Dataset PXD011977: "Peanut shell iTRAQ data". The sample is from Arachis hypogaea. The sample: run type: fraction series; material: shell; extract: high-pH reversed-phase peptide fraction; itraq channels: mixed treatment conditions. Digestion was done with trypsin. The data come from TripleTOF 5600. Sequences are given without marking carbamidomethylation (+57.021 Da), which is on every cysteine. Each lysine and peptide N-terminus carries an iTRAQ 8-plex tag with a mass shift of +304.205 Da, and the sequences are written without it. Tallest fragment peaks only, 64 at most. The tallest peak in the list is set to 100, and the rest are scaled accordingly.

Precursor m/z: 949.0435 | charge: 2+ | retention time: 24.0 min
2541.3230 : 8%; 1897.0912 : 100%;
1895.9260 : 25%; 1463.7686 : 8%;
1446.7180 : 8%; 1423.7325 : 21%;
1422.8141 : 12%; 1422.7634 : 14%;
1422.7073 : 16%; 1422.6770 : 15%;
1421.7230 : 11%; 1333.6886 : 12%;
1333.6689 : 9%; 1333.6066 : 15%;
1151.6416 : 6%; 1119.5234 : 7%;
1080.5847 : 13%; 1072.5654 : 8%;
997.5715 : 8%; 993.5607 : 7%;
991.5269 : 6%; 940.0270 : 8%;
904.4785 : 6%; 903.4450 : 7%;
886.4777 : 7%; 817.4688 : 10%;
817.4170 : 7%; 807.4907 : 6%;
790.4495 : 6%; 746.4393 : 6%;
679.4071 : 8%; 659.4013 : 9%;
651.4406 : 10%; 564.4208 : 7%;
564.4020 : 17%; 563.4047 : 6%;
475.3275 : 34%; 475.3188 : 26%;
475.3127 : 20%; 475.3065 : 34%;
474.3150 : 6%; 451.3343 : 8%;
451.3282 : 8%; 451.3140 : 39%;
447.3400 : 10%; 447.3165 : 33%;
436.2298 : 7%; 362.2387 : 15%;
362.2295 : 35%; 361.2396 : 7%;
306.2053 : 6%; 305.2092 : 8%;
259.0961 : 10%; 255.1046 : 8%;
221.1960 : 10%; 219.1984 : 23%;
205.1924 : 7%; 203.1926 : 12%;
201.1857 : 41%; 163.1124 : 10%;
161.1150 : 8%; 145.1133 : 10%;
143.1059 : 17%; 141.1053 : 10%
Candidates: {"GLPSSASWQDLK": "almost certain, 99%"}
Modified residues: only the fixed ones
Formula: C71[13C]14H137N21[15N]2O25
Mass error: +8.3 ppm
Matched intensity: 29%
Bond coverage: 9 of 11
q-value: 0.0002
Order not shown by the fragments: P3-S4, Q9-D10
Identified fragments: y1 +K (451.3140), y2 +L (564.4020), y4 +QD (807.4907), y5 +W (993.5607), y6 +S (1080.5847), y7 +A (1151.6416), y10 +PSS (1422.7634), b1 +G (362.2295), b2 +L (475.3188), b4 +PS (659.4013), b5 +S (746.4393), b6 +A (817.4688), b10 (1333.6689), y4-NH3 (790.4495), b7-H2O (886.4777), b8-H2O (1072.5654), a2 (447.3165), precursor-H2O++ (940.0270)